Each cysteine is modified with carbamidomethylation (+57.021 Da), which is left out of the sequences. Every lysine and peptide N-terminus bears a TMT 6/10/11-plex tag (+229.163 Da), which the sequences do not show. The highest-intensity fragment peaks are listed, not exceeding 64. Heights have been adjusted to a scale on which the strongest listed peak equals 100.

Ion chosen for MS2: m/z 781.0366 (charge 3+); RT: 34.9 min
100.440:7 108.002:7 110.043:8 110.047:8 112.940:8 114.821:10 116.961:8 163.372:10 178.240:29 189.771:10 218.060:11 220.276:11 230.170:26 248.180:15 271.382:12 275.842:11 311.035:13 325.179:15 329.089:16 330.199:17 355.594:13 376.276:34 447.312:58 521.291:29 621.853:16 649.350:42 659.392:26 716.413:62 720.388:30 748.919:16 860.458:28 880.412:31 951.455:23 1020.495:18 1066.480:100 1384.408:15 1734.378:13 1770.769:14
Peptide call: QYQACADPTGCGSGPDAK, probability 99%
Modifications: only the fixed ones | Formula: C91[13C]8H155N25[15N]2O34S2 | Theoretical neutral mass: 2340.0880 Da | Protein: Dipeptidyl peptidase 7 (DPP7, A0ABI7YSY0) | Species: Felis catus | Measured neutral mass: 2340.088 Da | Order not shown by the fragments: Q1-Y2, P8-G10, G12-S13, P15-D16
Marked peaks: int(GC) = 218.060, whole tag = 230.170, y4 2+ = 330.199, y1 = 376.276, y2 = 447.312, b2 = 521.291, b3 = 649.350, y4 = 659.392, y5 = 716.413, b4 = 720.388, y7 = 860.458, b5 = 880.412, b6 = 951.455, y8 = 1020.495, b7 = 1066.480

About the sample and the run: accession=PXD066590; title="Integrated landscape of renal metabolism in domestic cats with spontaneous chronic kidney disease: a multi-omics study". Origin (species): Felis catus. The sample: material: kidney cortex. The digest was prepared with trypsin. The peptides were measured on Orbitrap Fusion Lumos.